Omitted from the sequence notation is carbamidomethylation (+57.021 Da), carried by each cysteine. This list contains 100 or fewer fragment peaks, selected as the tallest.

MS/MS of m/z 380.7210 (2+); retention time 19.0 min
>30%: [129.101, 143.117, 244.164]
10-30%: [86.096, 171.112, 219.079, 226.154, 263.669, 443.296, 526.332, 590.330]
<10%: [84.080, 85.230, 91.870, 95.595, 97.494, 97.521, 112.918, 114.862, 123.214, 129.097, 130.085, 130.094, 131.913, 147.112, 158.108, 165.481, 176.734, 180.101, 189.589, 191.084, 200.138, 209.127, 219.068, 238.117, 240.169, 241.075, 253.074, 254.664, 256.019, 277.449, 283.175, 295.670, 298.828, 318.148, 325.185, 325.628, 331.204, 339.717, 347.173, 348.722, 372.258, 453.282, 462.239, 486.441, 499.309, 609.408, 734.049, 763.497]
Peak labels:
imm. K-17	84.08
imm. L/I	86.10
y1-18	129.10
y1-17	130.09
a2	143.12
y1	147.11
b2	171.11
internal M[+15.9949]A-28	191.08
internal AK	200.14
internal M[+15.9949]A	219.08
y2-18	226.15
y2	244.16
y5-64^2	263.67
y5^2	295.67
b3	318.15
b4-64	325.19
internal M[+15.9949]AK	347.17
precursor-64^2	348.72
y3	372.26
y4	443.30
b5-64	453.28
y5-64	526.33
y5	590.33
Rank 1: GLM[+15.9949]AKPK - 0.99
Monoisotopic mass: 759.4313 Da
Explained intensity: 81%
Cleavages seen: 5 of 6
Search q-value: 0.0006
Species: Flavobacterium johnsoniae
Neutral mass: 759.427 Da
Order taken from the database: G1-L2

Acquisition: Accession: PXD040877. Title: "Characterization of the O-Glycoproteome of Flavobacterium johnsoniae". Species: Flavobacterium johnsoniae UW101. Sample details: strain: UW101; material: soluble fraction; extract: SDS-PAGE gel bands, trypsin digest. Proteins were subjected to digestion with trypsin. Which instrument? Orbitrap Fusion Lumos.